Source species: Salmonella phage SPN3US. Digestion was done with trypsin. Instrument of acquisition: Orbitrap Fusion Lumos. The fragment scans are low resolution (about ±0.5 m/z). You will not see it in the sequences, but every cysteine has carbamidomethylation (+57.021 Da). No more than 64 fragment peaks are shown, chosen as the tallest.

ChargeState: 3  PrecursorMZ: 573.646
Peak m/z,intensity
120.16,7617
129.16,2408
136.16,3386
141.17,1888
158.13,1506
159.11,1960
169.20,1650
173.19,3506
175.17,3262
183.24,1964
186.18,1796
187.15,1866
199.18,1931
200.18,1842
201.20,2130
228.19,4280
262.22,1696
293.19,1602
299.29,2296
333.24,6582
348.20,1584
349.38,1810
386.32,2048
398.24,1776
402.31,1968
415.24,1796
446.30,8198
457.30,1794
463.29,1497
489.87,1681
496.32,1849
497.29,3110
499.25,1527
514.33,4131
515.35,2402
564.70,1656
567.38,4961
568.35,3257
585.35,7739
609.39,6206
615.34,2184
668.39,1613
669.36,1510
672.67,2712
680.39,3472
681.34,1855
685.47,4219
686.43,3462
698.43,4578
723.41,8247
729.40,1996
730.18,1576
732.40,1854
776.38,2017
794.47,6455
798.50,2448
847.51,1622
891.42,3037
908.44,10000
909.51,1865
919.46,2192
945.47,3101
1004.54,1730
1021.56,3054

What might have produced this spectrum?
{"QASQVAILNANYIASR": "very strong, 99%"}

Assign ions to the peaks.
136.16 (imm(Y)); 158.13 (y1-NH3); 175.17 (y1); 262.22 (y2); 333.24 (y3); 415.24 (b4); 446.30 (y4); 463.29 (b9²⁺); 489.87 (b10-H2O²⁺); 496.32 (b5-H2O); 497.29 (b5-NH3); 514.33 (b5); 585.35 (b6); 609.39 (y5); 680.39 (b7-H2O); 681.34 (b7-H2O isotope); 698.43 (b7); 723.41 (y6); 729.40 (b14²⁺); 794.47 (y7); 908.44 (y8); 909.51 (y8 isotope); 1004.54 (y9-NH3); 1021.56 (y9)

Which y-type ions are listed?
y1, y2, y3, y4, y5, y6, y7, y8 and y9.